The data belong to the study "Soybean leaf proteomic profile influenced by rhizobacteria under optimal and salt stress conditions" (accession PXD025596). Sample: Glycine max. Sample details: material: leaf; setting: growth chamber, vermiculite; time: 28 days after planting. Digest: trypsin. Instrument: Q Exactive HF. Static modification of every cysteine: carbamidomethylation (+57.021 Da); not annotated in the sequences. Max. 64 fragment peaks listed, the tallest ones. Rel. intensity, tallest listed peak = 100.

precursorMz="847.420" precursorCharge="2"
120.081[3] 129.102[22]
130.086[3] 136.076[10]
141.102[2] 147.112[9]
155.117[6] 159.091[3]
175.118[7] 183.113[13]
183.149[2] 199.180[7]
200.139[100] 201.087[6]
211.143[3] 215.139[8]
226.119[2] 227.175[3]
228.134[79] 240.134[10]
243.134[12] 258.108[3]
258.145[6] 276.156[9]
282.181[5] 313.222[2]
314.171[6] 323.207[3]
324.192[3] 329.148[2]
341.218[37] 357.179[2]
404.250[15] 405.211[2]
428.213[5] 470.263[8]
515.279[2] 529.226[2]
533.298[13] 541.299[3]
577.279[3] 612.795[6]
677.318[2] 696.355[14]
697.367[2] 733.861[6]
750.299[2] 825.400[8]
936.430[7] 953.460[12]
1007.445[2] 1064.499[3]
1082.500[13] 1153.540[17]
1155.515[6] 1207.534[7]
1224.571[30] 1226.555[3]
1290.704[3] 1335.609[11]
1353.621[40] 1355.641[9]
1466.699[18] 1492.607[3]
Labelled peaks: [(147.112, "y1"), (276.156, "y2"), (404.250, "y3"), (533.298, "y4"), (696.355, "y5"), (825.400, "y6"), (953.460, "y7"), (1082.500, "y8"), (1153.540, "y9"), (577.279, "y9(2+)"), (1224.571, "y10"), (612.795, "y10(2+)"), (1353.621, "y11"), (677.318, "y11(2+)"), (1466.699, "y12"), (733.861, "y12(2+)"), (228.134, "b2"), (341.218, "b3"), (470.263, "b4"), (541.299, "b5"), (129.102, "y1-18"), (130.086, "y1-17"), (258.145, "y2-18"), (515.279, "y4-18"), (936.430, "y7-17"), (1064.499, "y8-18"), (1207.534, "y10-17"), (1335.609, "y11-18"), (323.207, "b3-18"), (324.192, "b3-17"), (200.139, "a2"), (313.222, "a3"), (199.180, "int(LI-28)"), (201.087, "int(EA)"), (215.139, "int(IE-28)"), (227.175, "int(LI)"), (243.134, "int(IE)"), (258.108, "int(EQ)"), (314.171, "int(IEA)"), (329.148, "int(AEQ)"), (136.076, "Y immonium")]
Rank 1: NLIEAAEQEYEKEK
Match probability: 99%
Could also be: -
Modifications: none | Molecular formula: C73H116N18O28 | Calculated monoisotopic mass: 1692.8206 Da | Matched intensity: 85% | Bond coverage: 12 of 13 | Neutral mass: 1692.825 Da